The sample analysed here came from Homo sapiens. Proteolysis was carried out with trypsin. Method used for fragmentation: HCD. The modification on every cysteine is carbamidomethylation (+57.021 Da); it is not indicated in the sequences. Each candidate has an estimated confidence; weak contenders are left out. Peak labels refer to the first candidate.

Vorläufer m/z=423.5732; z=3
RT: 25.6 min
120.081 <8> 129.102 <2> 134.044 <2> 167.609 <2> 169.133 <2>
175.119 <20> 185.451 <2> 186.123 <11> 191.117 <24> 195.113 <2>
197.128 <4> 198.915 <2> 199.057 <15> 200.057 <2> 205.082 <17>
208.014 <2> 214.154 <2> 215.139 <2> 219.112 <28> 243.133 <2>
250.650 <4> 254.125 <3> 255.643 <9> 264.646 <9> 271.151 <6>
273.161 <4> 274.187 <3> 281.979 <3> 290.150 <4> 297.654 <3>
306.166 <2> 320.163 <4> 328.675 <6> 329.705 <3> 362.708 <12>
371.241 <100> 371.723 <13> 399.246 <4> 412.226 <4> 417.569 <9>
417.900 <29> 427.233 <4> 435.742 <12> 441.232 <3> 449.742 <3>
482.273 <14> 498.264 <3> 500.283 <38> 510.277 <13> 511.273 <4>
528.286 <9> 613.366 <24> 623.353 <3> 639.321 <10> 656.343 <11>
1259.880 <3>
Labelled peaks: int. PV-CO 169.133; y1 175.119; y3 2+ 186.123; int. PV 197.128; int. LE-CO 215.139; int. LE 243.133; y4 2+ 250.650; b2-NH3 254.125; b4-H2O 2+ 255.643; b4 2+ 264.646; b2 271.151; y2 274.187; b5-NH3 2+ 320.163; b5 2+ 328.675; y6-NH3 2+ 362.708; y3 371.241; b3 399.246; p-H2O 3+ 417.569; p-NH3 3+ 417.900; y7-NH3 2+ 427.233; y7 2+ 435.742; b7-NH3 2+ 441.232; b7 2+ 449.742; y4-H2O 482.273; b8 2+ 498.264; y4 500.283; b4-H2O 510.277; b4 528.286; y5 613.366; b5-NH3 639.321; b5 656.343
Shortlist:
1) NRKEQLEPVR (prob. 99%)
Modified residues: none; Formula: C53H93N19O17; Calculated mass: 1267.6997 Da; Mass error: -1.5 ppm; Matched intensity: 71%; From protein: Beta,beta-carotene 15,15'-dioxygenase (BCO1, Q9HAY6); Location: 8-17; Species: Homo sapiens; Precursor neutral mass: 1267.698 Da